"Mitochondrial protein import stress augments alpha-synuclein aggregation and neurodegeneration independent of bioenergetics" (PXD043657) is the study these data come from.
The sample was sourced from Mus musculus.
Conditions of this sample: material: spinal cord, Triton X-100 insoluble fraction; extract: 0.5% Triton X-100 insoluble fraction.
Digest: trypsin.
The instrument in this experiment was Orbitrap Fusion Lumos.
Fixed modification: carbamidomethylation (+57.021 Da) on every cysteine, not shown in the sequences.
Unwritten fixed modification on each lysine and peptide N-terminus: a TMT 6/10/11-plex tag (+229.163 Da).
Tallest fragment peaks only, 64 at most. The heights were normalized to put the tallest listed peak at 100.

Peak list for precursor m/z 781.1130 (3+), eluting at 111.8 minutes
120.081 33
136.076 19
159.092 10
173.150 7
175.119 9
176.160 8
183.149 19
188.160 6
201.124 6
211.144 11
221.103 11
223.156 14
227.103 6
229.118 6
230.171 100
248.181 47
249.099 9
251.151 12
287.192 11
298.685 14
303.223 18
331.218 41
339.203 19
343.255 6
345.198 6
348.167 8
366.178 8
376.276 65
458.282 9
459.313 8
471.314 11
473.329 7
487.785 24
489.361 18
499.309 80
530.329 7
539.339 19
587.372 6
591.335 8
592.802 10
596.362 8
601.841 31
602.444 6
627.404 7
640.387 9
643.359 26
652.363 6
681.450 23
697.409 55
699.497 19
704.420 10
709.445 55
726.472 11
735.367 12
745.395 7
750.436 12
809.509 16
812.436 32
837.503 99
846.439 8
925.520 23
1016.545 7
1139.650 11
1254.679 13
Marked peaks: whole tag at 230.171; b6 at 837.503; b3 at 499.309; y1 at 376.276; b5 at 709.445; y4 at 697.409; b1 at 331.218; y5 at 812.436; b9++ at 601.841; b10-H2O++ at 643.359; b7++ at 487.785; y6 at 925.520; a5 at 681.450; internal PL-CO at 183.149; y2 at 539.339; immonium Y at 136.076; internal PLQ at 339.203; a1 at 303.223; a6 at 809.509; internal HL-CO at 223.156; y9 at 1254.679; internal HL at 251.151; internal PL at 211.144; y8 at 1139.650; a3 at 471.314; y3 at 640.387; internal HLD at 366.178; b4 at 596.362; internal LD at 229.118; b10++ at 652.363; internal LD-CO at 201.124
Assignment: TPAPLQHLDTLLDGTYK (prob. 0.99)
Modifications: only the fixed ones
Elemental formula: C101[13C]8H175N23[15N]2O31
Theoretical neutral mass: 2340.3095 Da
Intensity explained: 71%
Backbone bonds with an ion: 15 of 16
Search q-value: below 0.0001
Precursor neutral mass: 2340.317 Da